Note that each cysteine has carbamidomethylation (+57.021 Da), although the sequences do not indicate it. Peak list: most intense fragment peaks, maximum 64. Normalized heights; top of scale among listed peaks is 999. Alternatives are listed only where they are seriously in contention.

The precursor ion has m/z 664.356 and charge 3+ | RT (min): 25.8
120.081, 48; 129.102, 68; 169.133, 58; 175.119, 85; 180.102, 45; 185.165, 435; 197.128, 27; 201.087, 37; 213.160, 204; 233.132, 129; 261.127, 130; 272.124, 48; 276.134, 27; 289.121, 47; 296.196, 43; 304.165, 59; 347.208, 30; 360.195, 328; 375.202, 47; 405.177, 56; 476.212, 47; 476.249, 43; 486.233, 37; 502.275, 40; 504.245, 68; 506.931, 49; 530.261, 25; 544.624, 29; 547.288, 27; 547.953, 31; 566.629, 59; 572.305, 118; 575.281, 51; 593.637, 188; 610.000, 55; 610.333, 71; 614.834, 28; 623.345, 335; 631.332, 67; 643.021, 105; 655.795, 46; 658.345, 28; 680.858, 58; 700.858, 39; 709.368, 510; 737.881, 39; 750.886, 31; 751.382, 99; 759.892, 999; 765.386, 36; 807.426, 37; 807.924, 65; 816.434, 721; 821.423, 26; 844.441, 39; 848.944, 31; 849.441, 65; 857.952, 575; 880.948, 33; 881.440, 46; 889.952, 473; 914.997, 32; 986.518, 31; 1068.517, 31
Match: VIM(ox)ITGDNKGTAVAICRR
Confidence: 90%
PTMs: oxidation on M3
Calculated mass: 1990.0452 Da
Bond coverage: 9 of 17
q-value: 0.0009
Observed mass: 1990.046 Da
Stretches of unproven order: N8-K9, G10-R17
Marked peaks: 175.119 y1, 185.165 a2, 213.160 b2, 233.132 internal-IM(ox)-CO, 261.127 internal-IM(ox), 296.196 b3-CH4SO, 360.195 b3, 502.275 y9 2+, 544.624 y15 3+, 593.637 y16 3+, 614.834 y11-NH3 2+, 623.345 y11 2+, 631.332 y17 3+, 643.021 parent-CH4SO 3+, 658.345 parent-H2O 3+, 680.858 y12 2+, 700.858 y13-NH3 2+, 709.368 y13 2+, 750.886 y14-H2O 2+, 751.382 y14-NH3 2+, 759.892 y14 2+, 807.426 y15-H2O 2+, 807.924 y15-NH3 2+, 816.434 y15 2+, 857.952 y16-CH4SO 2+, 880.948 y16-H2O 2+, 881.440 y16-NH3 2+, 889.952 y16 2+, 986.518 y9-NH3

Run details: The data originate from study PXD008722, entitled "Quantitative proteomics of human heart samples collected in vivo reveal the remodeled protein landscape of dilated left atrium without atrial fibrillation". Species: Homo sapiens. Proteolysis: trypsin. The mass spectrometer used was Q Exactive, with HCD as the fragmentation method.